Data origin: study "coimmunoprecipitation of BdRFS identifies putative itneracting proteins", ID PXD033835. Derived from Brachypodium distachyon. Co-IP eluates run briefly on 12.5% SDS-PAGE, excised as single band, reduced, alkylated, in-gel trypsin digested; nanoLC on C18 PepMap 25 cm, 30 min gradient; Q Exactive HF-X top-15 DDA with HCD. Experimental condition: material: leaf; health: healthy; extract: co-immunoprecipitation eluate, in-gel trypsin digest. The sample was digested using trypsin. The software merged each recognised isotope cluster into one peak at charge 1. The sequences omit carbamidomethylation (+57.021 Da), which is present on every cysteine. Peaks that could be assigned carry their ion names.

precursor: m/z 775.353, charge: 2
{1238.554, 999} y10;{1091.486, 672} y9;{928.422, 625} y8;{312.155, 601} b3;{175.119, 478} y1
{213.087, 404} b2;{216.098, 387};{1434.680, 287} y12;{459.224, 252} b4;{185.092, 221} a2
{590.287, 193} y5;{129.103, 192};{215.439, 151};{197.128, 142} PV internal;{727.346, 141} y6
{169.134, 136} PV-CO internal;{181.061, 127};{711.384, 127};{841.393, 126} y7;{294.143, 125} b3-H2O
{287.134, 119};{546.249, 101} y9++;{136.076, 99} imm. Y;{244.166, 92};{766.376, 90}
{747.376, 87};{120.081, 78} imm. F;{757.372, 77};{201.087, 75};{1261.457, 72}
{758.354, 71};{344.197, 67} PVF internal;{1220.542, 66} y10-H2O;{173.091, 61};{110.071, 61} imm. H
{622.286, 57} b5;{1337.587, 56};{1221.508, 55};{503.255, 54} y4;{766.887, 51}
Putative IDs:
1. DPVFYSNHSNVDR (0.99)
Formula: C67H96N20O23 | Calculated monoisotopic mass: 1548.6957 Da | Explained intensity: 76% | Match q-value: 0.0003 | From protein: Tyrosinase copper-binding domain-containing protein (LOC100822036, I1I0Y3) | Species: Brachypodium distachyon | Stretches of unproven order: N10-D12